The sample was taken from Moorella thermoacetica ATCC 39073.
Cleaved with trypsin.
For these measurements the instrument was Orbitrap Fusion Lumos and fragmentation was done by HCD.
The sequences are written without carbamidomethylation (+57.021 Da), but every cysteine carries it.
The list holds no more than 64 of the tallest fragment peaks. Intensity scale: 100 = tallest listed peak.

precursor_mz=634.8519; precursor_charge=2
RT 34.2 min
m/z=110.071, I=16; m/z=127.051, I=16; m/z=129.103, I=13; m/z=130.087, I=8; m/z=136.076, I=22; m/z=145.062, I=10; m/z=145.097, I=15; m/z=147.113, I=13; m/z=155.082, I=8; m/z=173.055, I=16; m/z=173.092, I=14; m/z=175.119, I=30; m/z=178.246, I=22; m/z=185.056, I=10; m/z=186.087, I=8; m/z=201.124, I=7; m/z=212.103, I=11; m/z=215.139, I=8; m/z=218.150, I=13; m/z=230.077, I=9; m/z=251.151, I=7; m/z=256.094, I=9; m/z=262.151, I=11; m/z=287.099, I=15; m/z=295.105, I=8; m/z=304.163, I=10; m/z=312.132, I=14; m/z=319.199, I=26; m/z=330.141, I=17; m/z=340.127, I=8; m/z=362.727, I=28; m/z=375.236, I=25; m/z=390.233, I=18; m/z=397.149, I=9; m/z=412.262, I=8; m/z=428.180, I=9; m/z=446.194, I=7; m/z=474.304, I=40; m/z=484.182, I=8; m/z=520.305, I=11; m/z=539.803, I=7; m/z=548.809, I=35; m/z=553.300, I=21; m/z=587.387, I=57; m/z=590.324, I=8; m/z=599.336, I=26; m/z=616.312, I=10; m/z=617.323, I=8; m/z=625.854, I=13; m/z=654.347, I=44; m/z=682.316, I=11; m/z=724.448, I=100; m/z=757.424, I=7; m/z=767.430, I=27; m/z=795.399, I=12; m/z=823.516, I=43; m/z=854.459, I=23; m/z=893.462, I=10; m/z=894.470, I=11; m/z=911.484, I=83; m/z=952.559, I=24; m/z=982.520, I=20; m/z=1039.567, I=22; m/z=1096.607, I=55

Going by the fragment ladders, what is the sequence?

At charge 2+, a precursor m/z of 634.8519 gives a neutral mass of 1267.689 Da.

y ladder, read from the C-terminal end, beginning with water plus a proton (19.018):
y1 175.119: +156.101 = R
y2 262.151: +87.032 = S
y3 375.236: +113.085 = L/I
y4 474.304: +99.068 = V
y5 587.387: +113.083 = L/I
y6 724.448: +137.061 = H
y7 823.516: +99.068 = V
y8 952.559: +129.043 = E
y10 1096.607: +144.048 = a mass that would fit G + S
Whole peptide (MH+) minus the last y ion: 172.09 = a mass that would fit A + T

We read the b series from the N-terminus, starting from a proton (1.007):
b2 173.092: +172.085 = a mass that would fit A + T
b(n) 446.194: +273.102 = a mass that would fit C(+57.02) + L/I, or S + W
b(n) 682.316: +236.122 = a mass that would fit H + V
b(n) 795.399: +113.083 = L/I
b(n) 894.470: +99.071 = V
Beyond the last b ion, up to the whole peptide (MH+, less water): 356.22 = an unresolved gap

That gives [172.085][144.048]EVHLVLSR; these steps do not settle the rest. Leu and Ile weigh the same, so both are written L.

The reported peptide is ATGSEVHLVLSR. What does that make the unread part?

- AT: calculated 172.085, observed 172.085
- GS: calculated 144.053, observed 144.048
The whole peptide comes to 1267.688 Da, against 1267.689 measured.

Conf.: high, 99%
Annotated peaks:
724.448,y6+
587.387,y5+
1096.607,y10+
823.516,y7+
474.304,y4+
548.809,y10++
175.119,y1+
362.727,y6++
599.336,y11++
375.236,y3+
952.559,y8+
127.051,internal GS-H2O
110.071,imm(H)
145.097,a2+
173.092,b2+
795.399,b8+
520.305,y9++
262.151,y2+
894.470,b9+
212.103,b3-H2O+
682.316,b7+
145.062,internal GS
428.180,b5-H2O+
590.324,y11-H2O++
155.082,b2-H2O+
412.262,y7++
251.151,internal HL
201.124,internal LS
539.803,y10-H2O++
446.194,b5+